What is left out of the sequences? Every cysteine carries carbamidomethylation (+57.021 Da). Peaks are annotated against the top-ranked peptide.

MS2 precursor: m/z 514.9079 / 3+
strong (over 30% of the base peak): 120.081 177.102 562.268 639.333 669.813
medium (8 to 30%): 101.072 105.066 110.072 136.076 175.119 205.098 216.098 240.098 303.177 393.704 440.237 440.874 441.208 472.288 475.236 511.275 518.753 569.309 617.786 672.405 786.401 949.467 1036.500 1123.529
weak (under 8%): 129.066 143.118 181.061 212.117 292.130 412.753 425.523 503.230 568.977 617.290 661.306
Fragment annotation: 101.072 -> Q immonium | 110.072 -> H immonium | 120.081 -> F immonium | 136.076 -> Y immonium | 175.119 -> y1 | 177.102 -> a2 | 205.098 -> b2 | 216.098 -> internal SQ | 292.130 -> b3 | 303.177 -> y2 | 393.704 -> y6++ | 440.237 -> y3 | 475.236 -> y7++ | 511.275 -> y4 | 518.753 -> y8++ | 562.268 -> y9++ | 617.290 -> y10-H2O++ | 617.786 -> y10-NH3++ | 639.333 -> y5 | 661.306 -> y11-NH3++ | 669.813 -> y11++ | 786.401 -> y6 | 949.467 -> y7 | 1036.500 -> y8 | 1123.529 -> y9
Best candidate: GFSQSSYFQAHQR
ID confidence: 99%
PTMs: none
Molecular formula: C68H95N21O21
Calculated monoisotopic mass: 1541.7011 Da
Share of listed intensity explained: 83%
Backbone bonds with an ion: 11 of 12
From protein: Zinc finger protein 235 (ZNF235, Q14590)
Protein positions: 523-535
Neutral mass: 1541.702 Da

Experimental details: The biological source of the sample is Homo sapiens. Recorded for this sample: strain: U2OS; material: cells; method: Q Exactive HF; fraction: F5. The proteins were cleaved with trypsin. The spectra were recorded with HCD fragmentation.